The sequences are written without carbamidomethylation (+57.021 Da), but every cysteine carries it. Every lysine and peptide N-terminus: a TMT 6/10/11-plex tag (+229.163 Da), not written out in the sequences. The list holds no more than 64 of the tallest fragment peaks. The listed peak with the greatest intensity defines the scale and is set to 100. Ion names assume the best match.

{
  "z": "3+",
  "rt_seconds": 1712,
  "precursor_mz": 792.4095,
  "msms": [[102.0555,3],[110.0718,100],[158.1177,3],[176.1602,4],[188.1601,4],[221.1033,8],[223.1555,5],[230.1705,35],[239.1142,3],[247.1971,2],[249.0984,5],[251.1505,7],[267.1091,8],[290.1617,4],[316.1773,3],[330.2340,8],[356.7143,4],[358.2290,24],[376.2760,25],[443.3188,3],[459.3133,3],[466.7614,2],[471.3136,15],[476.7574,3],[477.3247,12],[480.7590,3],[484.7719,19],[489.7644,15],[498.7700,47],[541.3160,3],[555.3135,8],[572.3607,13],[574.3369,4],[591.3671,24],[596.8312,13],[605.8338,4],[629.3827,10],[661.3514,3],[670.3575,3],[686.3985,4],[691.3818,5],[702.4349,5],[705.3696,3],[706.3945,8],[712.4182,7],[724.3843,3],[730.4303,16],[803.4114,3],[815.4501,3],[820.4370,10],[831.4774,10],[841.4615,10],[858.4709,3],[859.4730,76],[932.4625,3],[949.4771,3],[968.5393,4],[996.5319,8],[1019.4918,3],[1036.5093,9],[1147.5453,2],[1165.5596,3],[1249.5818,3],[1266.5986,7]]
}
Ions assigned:
ion	m/z
y1 +K	376.2760
y2 +T	477.3247
y3 +N	591.3671
y4 +D	706.3945
y5 +N	820.4370
y6 +E	949.4771
y7 +S	1036.5093
y8 +E	1165.5596
y9 +T	1266.5986
b1 +Q	358.2290
b2 +I	471.3136
b3 +T	572.3607
b4 +G	629.3827
b5 +T	730.4303
b6 +E	859.4730
b7 +H	996.5319
b7^2+	498.7700
b8^2+ +L	555.3135
b9^2+ +T	605.8338
b10^2+ +E	670.3575
y2-H2O	459.3133
y3-NH3	574.3369
y5-NH3	803.4114
y7-NH3	1019.4918
y8-H2O	1147.5453
y9-NH3	1249.5818
b5-H2O	712.4182
b6-H2O	841.4615
b7-H2O^2+	489.7644
b9-H2O^2+	596.8312
b10-H2O^2+	661.3514
a1	330.2340
a2	443.3188
a5	702.4349
a6	831.4774
a7	968.5393
internal-HL-CO	223.1555
internal-EH-CO	239.1142
internal-EH-H2O	249.0984
internal-HL	251.1505
internal-EH	267.1091
imm. E	102.0555
imm. H	110.0718
intact tag	230.1705
Interpretation: QITGTEHLTESENDNTK
Estimated probability: 99%
Other contenders: none
Modified residues: only the fixed ones
Chemical formula: C93[13C]8H165N25[15N]2O38
Monoisotopic mass: 2374.2018 Da
Precursor mass error: +2.1 ppm
Bond coverage: 16 of 16
Organism: Mus musculus
Order not shown by the fragments: none

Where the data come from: Organism: Mus musculus. The protein sample was treated with trypsin for digestion. Fragmentation: HCD; instrument: Q Exactive.